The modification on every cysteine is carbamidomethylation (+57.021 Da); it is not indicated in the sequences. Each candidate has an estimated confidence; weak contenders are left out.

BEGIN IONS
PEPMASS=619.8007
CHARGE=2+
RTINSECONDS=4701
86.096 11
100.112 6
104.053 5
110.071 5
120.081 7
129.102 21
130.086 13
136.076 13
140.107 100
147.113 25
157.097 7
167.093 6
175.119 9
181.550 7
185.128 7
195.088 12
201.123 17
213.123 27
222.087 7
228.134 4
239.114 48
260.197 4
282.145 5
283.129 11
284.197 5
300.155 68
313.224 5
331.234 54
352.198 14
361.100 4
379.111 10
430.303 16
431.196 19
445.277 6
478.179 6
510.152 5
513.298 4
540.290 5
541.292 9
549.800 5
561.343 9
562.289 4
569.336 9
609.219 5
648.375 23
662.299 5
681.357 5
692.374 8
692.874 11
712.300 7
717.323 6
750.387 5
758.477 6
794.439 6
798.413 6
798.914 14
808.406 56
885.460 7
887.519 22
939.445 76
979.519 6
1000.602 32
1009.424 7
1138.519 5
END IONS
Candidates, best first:
  DK(prop)MCSMVK(prop)K, probability 90%
Monoisotopic mass: 1237.5869 Da; Mass error: -0.0 ppm; Cleavages seen: 8 of 8; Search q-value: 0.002; Organism: Homo sapiens; Residues whose order the peaks leave open: none
Peak annotations: y7 at 939.445 | b2 at 300.155 | y6 at 808.406 | y2 at 331.234 | y1 at 147.113 | y5 at 648.375 | y1-H2O at 129.102 | b3 at 431.196 | y3 at 430.303 | y1-NH3 at 130.086 | b2-NH3 at 283.129 | MCS internal at 379.111 | y4 at 561.343 | CSMV internal at 478.179 | y2-H2O at 313.224 | immonium M at 104.053 | VK(prop) internal at 284.197 | b2-H2O at 282.145 | MCSM internal at 510.152 | y8²⁺ at 562.289 | MCS-H2O internal at 361.100

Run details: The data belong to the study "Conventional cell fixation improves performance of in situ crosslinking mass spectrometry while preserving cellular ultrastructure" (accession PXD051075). The study's record names Escherichia coli and Homo sapiens. The sample: strain: A549; material: cells; treatment: 4% formaldehyde fixation; dose: 1 mM labeling reagent; time: 30 min labeling; medium: Ham's F-12K with 10% FBS. The enzyme used for digestion was trypsin. Spectra from Orbitrap Eclipse, fragmentation method HCD.